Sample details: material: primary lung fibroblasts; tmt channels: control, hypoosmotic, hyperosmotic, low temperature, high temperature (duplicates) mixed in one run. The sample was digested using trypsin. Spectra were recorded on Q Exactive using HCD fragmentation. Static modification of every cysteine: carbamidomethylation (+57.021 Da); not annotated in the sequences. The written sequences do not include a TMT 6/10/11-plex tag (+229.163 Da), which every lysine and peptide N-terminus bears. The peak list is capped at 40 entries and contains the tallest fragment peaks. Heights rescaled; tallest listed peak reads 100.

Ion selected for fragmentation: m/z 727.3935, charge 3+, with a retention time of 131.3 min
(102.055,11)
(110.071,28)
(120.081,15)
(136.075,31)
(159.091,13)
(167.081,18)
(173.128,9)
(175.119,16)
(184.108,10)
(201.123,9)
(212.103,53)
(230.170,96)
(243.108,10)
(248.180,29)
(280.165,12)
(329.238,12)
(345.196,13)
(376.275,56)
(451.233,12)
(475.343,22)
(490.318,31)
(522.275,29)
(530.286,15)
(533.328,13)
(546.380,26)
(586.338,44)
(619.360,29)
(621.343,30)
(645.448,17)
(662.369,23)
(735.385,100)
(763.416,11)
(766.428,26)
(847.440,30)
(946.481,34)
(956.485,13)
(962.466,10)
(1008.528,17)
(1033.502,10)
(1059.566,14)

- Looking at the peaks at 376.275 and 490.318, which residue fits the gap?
  It works out to 114.043, which fits asparagine (N) (residue mass 114.043).

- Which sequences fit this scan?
  YEVNPNLINQFENK 99%

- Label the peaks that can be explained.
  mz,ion
735.39,b(4)
230.17,whole tag
376.28,y(1)
212.10,internal NP
946.48,b(6)
136.08,Imm-Y
490.32,y(2)
621.34,b(3)
619.36,y(3)
522.28,b(2)
766.43,y(4)
1008.53,y(6)
120.08,Imm-F
1059.57,b(7)
102.06,Imm-E
184.11,internal NP-CO
243.11,internal NQ

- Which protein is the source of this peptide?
  CTP synthase 2 (Ctps2, P70303), residues 482 to 495.

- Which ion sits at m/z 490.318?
  Identity of m/z 490.318: y(2) - the last 2 residues (NK), charge 1+.

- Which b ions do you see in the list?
  b2, b3, b4, b6 and b7.